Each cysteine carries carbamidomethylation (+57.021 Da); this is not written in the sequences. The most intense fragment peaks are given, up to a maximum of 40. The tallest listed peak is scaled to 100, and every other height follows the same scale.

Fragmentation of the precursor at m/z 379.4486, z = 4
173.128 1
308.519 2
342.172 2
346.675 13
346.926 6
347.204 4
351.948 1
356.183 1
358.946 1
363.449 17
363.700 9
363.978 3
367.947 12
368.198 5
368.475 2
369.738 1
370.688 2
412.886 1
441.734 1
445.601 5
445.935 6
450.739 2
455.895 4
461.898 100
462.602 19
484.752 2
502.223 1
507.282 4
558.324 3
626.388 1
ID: RESEITHGRVAM[Oxidation]L, 0.90
Mods: oxidation on M12 | Theoretical neutral mass: 1513.7671 Da | Explained intensity: 59% | Bond coverage: 5 of 12
Assignments:
356.183  b9 3+
363.449  parent-CH4SO 4+
363.700  parent-CH4SO 4+ isotope
412.886  b11 3+
441.734  y8-H2O 2+
450.739  y8 2+
461.898  b12 3+
502.223  b4
507.282  y9 2+

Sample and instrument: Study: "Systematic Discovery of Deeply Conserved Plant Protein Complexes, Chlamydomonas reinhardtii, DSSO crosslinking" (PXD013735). The sample was sourced from Chlamydomonas reinhardtii. Native lysate fractionated on BioSep SEC-s-4000; fractions crosslinked with 0.5 mM DSSO for 1 h, ultrafiltered, reduced/alkylated, digested with trypsin or chymotrypsin, C18 desalted; Orbitrap Fusion Lumos, 135 min data-dependent MS2 (CID) and MS3 (HCD) crosslink method. Recorded for this sample: run type: fraction series; strain: UTEX 90; material: whole-cell native extract; treatment: DSSO crosslinking (0.5 mM, 1 hour); extract: size exclusion chromatography fraction of native extract; fraction: SEC fraction 6. The sample was digested using chymotrypsin. Instrument used: Orbitrap Fusion Lumos. Fragmentation used: CID.